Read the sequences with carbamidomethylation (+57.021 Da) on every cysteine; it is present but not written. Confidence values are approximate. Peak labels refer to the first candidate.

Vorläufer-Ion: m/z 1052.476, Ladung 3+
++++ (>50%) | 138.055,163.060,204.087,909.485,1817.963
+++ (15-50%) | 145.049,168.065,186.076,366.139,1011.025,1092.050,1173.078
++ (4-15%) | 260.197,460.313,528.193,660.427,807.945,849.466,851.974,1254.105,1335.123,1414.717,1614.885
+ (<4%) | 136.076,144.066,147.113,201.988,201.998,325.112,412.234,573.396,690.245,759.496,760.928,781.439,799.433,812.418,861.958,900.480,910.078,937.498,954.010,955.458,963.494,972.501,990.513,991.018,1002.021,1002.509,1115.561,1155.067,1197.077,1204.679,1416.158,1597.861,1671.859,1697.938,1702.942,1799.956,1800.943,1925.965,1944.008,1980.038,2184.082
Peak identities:
m/z 138.055: ox HexNAc fragment
m/z 144.066: ox HexNAc fragment
m/z 147.113: y1
m/z 168.065: ox HexNAc-2H2O
m/z 186.076: ox HexNAc-H2O
m/z 204.087: ox HexNAc
m/z 260.197: y2
m/z 366.139: ox HexHexNAc
m/z 412.234: internal PWK
m/z 460.313: y4
m/z 528.193: ox Hex2HexNAc
m/z 573.396: y5
m/z 660.427: y6
m/z 759.496: y7
m/z 807.945: Y0++
m/z 909.485: Y1++
m/z 955.458: b8
m/z 1011.025: Y2++
m/z 1092.050: Y3++
m/z 1173.078: Y4++
m/z 1254.105: Y5++
m/z 1614.885: Y0
m/z 1817.963: Y1
Sequence: DSPWKQN(+1540.53)VSLSILK, probability 90%
Molecular formula: C131H215N21O67; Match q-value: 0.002; Species: Mus musculus; Neutral mass: 3154.406 Da

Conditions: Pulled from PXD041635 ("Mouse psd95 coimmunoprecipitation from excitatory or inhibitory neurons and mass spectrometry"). Sample source (organism): Mus musculus. The study identifies PSD95-associated proteins in excitatory versus inhibitory neurons of mouse brain. A Cre-dependent PSD95-GFP knock-in was expressed in CaMKII-positive excitatory or vGAT-positive inhibitory neurons, and PSD95 complexes were pulled down with a GFP nanobody for proteomic analysis. Experimental condition: genotype: PSD95-GFP knock-in, Cre in vGAT inhibitory neurons; neuron type: inhibitory; extract: GFP nanobody pull-down of PSD95 complexes. Peptides were produced with trypsin as the protease. The measurements used LTQ as the mass spectrometer and HCD for fragmentation.